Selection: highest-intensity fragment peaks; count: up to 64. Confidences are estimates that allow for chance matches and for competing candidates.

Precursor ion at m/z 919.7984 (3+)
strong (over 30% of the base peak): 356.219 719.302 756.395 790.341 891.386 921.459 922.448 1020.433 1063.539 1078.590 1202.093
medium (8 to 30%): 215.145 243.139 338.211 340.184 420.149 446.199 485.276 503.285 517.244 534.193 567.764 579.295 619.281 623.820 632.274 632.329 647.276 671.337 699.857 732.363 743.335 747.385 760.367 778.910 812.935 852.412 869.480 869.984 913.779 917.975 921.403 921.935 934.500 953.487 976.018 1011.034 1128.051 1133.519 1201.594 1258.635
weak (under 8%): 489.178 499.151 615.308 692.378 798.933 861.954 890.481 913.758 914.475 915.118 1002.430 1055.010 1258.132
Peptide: EILFEGYAPHGIAILIETASDNNNR [99%]
Error: -1.3 ppm
Cleavages seen: 15 of 24
Order not shown by the fragments: E1-I2, G6-Y7, P9-A13, N22-R25
Peak labels:
| m/z | ion |
|---|---|
| 517.244 | y4 |
| 632.274 | y5 |
| 719.302 | y6 |
| 790.341 | y7 |
| 891.386 | y8 |
| 446.199 | y8^2+ |
| 1020.433 | y9 |
| 1133.519 | y10 |
| 917.975 | y17^2+ |
| 953.487 | y18^2+ |
| 1063.539 | y20^2+ |
| 1128.051 | y21^2+ |
| 1201.594 | y22^2+ |
| 1258.132 | y23^2+ |
| 356.219 | b3 |
| 503.285 | b4 |
| 632.329 | b5 |
| 852.412 | b7 |
| 699.857 | b13^2+ |
| 756.395 | b14^2+ |
| 812.935 | b15^2+ |
| 869.480 | b16^2+ |
| 1002.430 | y9-18 |
| 1055.010 | y20-17^2+ |
| 338.211 | b3-18 |
| 485.276 | b4-18 |
| 671.337 | b6-18 |
| 747.385 | b14-18^2+ |
| 1011.034 | b19-18^2+ |
| 913.779 | prec-18^3+ |
| 1202.093 | y22^2+ iso1 |

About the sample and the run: Organism: Flavobacterium sp. F52. Sample details: material: whole cells; medium: minimal A medium with glucose. The digesting enzyme was trypsin. MS used: Orbitrap Fusion.